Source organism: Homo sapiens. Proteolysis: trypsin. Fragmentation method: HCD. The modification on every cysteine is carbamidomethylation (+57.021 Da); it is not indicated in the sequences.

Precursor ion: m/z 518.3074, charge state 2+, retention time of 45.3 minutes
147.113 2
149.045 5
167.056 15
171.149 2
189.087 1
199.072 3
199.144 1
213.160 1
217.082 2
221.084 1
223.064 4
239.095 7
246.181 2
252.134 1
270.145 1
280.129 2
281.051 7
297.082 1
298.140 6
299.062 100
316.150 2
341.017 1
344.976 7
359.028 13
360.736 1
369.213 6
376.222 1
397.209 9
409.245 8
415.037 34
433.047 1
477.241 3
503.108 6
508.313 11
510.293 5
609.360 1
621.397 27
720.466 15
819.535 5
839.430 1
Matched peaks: 147.113 y1, 246.181 y2, 409.245 y3, 508.313 y4, 621.397 y5, 720.466 y6, 360.736 y6++, 819.535 y7, 217.082 b2, 316.150 b3, 199.072 b2-H2O, 298.140 b3-H2O, 397.209 b4-H2O, 510.293 b5-H2O, 609.360 b6-H2O, 189.087 a2, 376.222 int LVY
Peptide: ESVVLVYVK (confidence 99%)
PTMs: none
Elemental formula: C49H82N10O14
Calculated monoisotopic mass: 1034.6012 Da
Source protein: Protocadherin Fat 1 (FAT1, Q14517)
Location: 2684-2692